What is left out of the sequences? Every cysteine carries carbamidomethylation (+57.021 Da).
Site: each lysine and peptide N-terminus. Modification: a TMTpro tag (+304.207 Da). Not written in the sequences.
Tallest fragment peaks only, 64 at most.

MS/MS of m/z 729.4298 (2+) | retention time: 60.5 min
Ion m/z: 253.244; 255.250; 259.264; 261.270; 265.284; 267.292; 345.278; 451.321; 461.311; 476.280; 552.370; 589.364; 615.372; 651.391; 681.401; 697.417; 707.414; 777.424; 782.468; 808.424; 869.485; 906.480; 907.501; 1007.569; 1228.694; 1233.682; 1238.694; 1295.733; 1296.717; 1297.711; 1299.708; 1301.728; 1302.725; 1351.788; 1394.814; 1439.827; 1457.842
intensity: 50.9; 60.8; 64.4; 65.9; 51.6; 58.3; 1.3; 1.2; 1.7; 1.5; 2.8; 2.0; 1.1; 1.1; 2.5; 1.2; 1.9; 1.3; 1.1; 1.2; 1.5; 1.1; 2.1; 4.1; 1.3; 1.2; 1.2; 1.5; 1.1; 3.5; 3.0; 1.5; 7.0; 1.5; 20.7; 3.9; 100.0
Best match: GNLSTETK (confidence 90%)
Calculated monoisotopic mass: 1456.8383 Da
Intensity explained: 21%
Precursor neutral mass: 1456.845 Da
Order taken from the database: G1-N2
Marked peaks:
* 451.321 = y1
* 476.280 = b2
* 552.370 = y2
* 589.364 = b3
* 681.401 = y3
* 782.468 = y4
* 869.485 = y5
* 906.480 = b6
* 1457.842 = parent

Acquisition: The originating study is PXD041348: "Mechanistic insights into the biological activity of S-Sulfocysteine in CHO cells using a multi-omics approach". Species of origin: Cricetulus griseus. Experimental condition: run type: fraction series; strain: CHO-K1 GS; material: cells; extract: tryptic peptides, high pH reversed-phase fraction; fraction: fraction 2. Protein digestion was performed with trypsin. Which instrument? timsTOF Pro.